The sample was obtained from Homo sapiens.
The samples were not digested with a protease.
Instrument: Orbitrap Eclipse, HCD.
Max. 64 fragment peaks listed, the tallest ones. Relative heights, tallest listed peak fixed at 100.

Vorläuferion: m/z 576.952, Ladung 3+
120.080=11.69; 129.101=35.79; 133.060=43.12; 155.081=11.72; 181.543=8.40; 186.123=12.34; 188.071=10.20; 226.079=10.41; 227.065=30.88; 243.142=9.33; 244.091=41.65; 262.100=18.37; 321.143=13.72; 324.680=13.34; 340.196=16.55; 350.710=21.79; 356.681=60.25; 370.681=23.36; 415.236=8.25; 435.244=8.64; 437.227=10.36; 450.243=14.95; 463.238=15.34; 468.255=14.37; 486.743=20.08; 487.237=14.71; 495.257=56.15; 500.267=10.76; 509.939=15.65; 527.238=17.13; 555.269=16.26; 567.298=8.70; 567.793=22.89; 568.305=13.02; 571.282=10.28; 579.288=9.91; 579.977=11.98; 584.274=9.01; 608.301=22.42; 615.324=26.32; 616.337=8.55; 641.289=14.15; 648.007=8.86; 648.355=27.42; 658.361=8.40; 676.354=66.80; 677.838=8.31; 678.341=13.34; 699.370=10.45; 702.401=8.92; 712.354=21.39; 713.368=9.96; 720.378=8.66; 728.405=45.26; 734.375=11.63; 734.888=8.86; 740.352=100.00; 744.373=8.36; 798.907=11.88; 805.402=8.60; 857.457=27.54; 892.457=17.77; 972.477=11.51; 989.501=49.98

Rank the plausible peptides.
GKGM(+15.99)HGGVPGGKQFIEN
Match probability: 0.95

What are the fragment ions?
m/z 120.08: immonium F
m/z 133.06: y1
m/z 186.12: b2
m/z 243.14: b3
m/z 244.09: y2-H2O
m/z 262.10: y2
m/z 321.14: b7++
m/z 340.20: int(PGGK)
m/z 370.68: b8++
m/z 463.24: b5-CH4SO
m/z 468.26: int(PGGKQ)
m/z 486.74: y9-NH3++
m/z 495.26: y9++
m/z 527.24: b5
m/z 571.28: parent-NH3+++
m/z 615.32: int(PGGKQF)
m/z 641.29: b7
m/z 676.35: b8-CH4SO
m/z 677.84: b14++
m/z 678.34: b14++ isotope
m/z 712.35: a8
m/z 734.38: b15++
m/z 740.35: b8
m/z 798.91: b16++
m/z 892.46: y8
m/z 972.48: y9-NH3
m/z 989.50: y9

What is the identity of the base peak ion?
m/z 740.352 is due to b8, that is, the first 8 residues (GKGMHGGV), charge 1+.

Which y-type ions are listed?
y1, y2, y8 and y9.

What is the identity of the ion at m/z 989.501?
At m/z 989.501 the ion is y9, which denotes the last 9 residues (PGGKQFIEN), charge 1+.

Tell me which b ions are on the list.
b2, b3, b5, b7, b8, b14, b15 and b16.